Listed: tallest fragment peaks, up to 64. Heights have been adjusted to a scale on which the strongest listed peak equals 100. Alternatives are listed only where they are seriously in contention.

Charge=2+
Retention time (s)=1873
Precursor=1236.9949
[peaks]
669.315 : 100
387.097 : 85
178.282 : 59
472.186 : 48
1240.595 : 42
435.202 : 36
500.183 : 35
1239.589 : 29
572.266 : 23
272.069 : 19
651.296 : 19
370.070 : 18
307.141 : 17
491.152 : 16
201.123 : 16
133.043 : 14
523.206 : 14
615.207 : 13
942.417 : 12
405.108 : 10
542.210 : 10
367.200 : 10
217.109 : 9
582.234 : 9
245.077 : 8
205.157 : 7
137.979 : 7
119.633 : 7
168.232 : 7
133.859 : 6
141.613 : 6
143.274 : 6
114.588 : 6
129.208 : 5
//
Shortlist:
- C(cam)Q(-nh3)DIDEC(cam)SQDPSLC(cam)LPHGAC(cam)K | favoured
Measured neutral mass: 2471.975 Da
Marked peaks: 307.141 [y2] | 435.202 [y4] | 572.266 [y5] | 669.315 [y6] | 942.417 [y8] | 1239.589 [y11] | 272.069 [b2] | 387.097 [b3] | 500.183 [b4] | 615.207 [b5] | 370.070 [b3-NH3] | 133.043 [a1] | 472.186 [a4] | 201.123 [int. SL] | 245.077 [int. DE] | 405.108 [int. DEC(cam)] | 491.152 [int. C(cam)SQD] | 523.206 [int. PHGAC(cam)] | 1240.595 [y11 isotope]

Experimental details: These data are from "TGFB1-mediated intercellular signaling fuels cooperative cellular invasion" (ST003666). Organism of origin: Homo sapiens. Sample details: material: conditioned medium; strain: follower subpopulation. For digestion, trypsin was used. Recorded with HCD fragmentation (instrument: Thermo Orbitrap Fusion Lumos Tribrid).